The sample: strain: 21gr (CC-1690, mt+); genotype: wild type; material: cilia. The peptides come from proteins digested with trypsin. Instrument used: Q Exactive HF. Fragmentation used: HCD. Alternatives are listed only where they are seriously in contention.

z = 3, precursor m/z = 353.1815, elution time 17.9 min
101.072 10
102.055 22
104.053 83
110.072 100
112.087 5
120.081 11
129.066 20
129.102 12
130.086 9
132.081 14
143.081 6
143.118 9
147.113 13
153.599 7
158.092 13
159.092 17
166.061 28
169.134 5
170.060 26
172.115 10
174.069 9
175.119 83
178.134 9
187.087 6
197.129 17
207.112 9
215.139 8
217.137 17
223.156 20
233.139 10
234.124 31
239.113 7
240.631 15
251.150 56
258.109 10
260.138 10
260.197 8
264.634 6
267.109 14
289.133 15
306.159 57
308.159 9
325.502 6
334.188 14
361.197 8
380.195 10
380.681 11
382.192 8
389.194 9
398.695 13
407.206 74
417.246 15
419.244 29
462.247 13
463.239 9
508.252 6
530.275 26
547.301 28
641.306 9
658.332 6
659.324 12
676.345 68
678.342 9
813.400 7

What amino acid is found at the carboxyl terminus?
Arginine (R)

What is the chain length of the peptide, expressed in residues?
Length: 8 residues.

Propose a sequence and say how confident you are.
MLHEQLMR (99%)

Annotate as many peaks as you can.
ion	m/z
imm Q	101.07
imm E	102.06
imm M	104.05
imm H	110.07
imm R-NH3	112.09
y1-NH3	158.09
y1	175.12
a2	217.14
int(LH-CO)	223.16
int(HE-CO)	239.11
int(LH)	251.15
int(EQ)	258.11
int(HE)	267.11
y2-NH3	289.13
y2	306.16
int(LHE)	380.20
b3	382.19
y6-NH3++	398.70
y6++	407.21
y3	419.24
int(LHEQ)	508.25
y4-NH3	530.28
y4	547.30
y5-H2O	658.33
y5-NH3	659.32
y5	676.35
y6	813.40